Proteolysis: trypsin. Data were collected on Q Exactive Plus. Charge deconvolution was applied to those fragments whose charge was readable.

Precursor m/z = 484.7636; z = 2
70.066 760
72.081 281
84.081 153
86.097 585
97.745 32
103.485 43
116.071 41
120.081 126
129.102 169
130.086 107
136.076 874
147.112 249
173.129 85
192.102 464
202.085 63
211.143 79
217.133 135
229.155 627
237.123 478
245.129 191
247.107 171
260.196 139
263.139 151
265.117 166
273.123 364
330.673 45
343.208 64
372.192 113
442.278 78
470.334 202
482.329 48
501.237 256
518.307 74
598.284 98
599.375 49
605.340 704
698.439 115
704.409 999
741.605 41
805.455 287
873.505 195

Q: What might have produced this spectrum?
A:
#1 YTVSVRPF | very high

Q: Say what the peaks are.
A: {"704.409": "y_6", "136.076": "imm(Y)", "70.066": "imm(P)", "605.340": "y_5", "237.123": "a_2", "805.455": "y_7", "72.081": "imm(V)", "245.129": "y_2-H2O", "247.107": "b_2-H2O", "265.117": "b_2", "263.139": "y_2", "120.081": "imm(F)", "442.278": "int VSVR", "518.307": "y_4", "343.208": "int SVR"}

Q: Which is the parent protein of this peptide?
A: Dipeptidyl-peptidase (SAMN05444388_103407, A0A1M5LBB3), residues 168 to 175 (shared; other genes: 1).

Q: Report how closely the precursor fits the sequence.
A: Against the calculated m/z of 484.7636, the error is -0.1 ppm.

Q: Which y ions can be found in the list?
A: y2, y4, y5, y6 and y7.